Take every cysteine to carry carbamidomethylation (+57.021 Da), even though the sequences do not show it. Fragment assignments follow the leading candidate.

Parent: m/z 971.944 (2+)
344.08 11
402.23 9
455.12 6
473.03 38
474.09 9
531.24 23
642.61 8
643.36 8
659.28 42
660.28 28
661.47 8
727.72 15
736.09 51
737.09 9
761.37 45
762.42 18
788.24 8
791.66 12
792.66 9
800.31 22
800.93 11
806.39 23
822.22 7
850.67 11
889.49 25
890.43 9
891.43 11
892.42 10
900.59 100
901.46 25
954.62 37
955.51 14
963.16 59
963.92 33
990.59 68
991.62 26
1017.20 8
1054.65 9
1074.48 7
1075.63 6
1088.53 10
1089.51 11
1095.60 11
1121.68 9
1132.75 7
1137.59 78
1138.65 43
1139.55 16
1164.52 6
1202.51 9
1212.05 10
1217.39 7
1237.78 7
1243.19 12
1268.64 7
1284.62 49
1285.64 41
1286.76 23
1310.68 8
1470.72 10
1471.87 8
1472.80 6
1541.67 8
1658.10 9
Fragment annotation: {"b3": 344.08, "y3": 402.23, "b4-H2O": 455.12, "b4": 473.03, "b4 isotope": 474.09, "y4": 531.24, "b5": 659.28, "y5": 660.28, "y5 isotope": 661.47, "y11(2+)": 736.09, "y6": 761.37, "y6 isotope": 762.42, "b6-H2O": 788.24, "y12(2+)": 800.31, "b6": 806.39, "y7": 889.49, "y7 isotope": 890.43, "y14-H2O(2+)": 891.43, "y14(2+)": 900.59, "p-H2O(2+)": 963.16, "y8": 990.59, "y8 isotope": 991.62, "y9": 1137.59, "y9 isotope": 1138.65, "b9-H2O": 1164.52, "y10": 1284.62, "y10 isotope": 1285.64, "y11": 1470.72, "y11 isotope": 1471.87, "b12": 1541.67}
Putative IDs:
* [+27.9949]-DAEEWFFTKTEELNR: 0.90
Mods: formylation on the N-terminus; Calculated monoisotopic mass: 1941.8745 Da; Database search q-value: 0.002; Protein's organism: Homo sapiens

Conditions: The biological material was derived from Arabidopsis thaliana. The protease here was trypsin. Tandem mass spectra were obtained on LTQ Orbitrap Velos. Fragment m/z values are accurate only to about 0.5.